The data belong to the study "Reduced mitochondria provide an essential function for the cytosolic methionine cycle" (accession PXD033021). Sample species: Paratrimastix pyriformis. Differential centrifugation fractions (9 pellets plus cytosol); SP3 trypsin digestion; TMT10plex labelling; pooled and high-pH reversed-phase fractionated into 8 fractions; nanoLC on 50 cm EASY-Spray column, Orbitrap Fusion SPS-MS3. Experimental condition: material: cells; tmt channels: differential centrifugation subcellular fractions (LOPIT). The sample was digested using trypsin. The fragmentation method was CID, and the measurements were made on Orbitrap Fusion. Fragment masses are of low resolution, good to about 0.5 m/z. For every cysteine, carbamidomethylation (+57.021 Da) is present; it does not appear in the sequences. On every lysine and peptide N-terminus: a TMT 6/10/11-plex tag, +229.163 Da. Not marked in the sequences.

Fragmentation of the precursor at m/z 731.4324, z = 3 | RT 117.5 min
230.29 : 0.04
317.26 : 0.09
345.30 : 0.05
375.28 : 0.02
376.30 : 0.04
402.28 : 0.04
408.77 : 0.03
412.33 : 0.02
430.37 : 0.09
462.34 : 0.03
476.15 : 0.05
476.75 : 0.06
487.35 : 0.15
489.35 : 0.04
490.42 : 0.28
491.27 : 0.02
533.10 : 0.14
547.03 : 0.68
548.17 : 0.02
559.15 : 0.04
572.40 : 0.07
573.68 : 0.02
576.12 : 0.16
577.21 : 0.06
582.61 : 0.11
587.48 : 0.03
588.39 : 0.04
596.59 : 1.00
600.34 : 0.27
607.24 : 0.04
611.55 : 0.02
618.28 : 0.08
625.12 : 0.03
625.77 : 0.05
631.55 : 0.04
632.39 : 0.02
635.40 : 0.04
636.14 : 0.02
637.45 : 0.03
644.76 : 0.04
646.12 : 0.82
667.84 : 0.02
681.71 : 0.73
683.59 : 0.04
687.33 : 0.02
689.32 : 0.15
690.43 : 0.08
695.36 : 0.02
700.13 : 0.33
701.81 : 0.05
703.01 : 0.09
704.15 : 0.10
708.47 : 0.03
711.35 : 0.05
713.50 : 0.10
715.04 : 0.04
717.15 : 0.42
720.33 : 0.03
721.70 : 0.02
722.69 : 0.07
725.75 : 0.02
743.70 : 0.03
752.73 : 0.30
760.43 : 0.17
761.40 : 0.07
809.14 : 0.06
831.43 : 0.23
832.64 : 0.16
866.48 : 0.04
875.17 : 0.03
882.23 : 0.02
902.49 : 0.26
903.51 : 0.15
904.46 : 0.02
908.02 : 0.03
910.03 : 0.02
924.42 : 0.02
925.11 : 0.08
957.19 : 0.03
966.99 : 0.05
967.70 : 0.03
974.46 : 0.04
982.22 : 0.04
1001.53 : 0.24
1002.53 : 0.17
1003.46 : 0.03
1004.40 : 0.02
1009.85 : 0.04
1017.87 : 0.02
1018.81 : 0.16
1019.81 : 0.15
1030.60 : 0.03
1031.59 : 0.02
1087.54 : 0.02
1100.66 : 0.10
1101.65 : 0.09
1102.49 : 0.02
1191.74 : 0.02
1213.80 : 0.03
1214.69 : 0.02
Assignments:
y4 462.34
y5 +N 576.12
y6 +L 689.32
y7 +A 760.43
y8 +A 831.43
y9 +A 902.49
y10 +V 1001.53
y11 +V 1100.66
y12 +L 1213.80
b4++ 490.42
b5++ +L 547.03
b6 +V 1191.74
b6++ 596.59
b7++ +V 646.12
b8++ +A 681.71
b9++ +A 717.15
b10++ +A 752.73
b11++ +L 809.14
a1 317.26
y5 iso1 577.21
y6 iso1 690.43
y7 iso1 761.40
y9 iso1 903.51
y10 iso1 1002.53
y12 iso1 1214.69
Proposed peptide: DKNYLVVAAALNTVSR
Estimated confidence: near certain, 99%
Competing matches: none in contention
PTMs: only the fixed ones | Calculated mass: 2191.2730 Da | Error: +1.1 ppm | Backbone bonds with an ion: 9 of 15 | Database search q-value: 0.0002 | Neutral mass: 2191.275 Da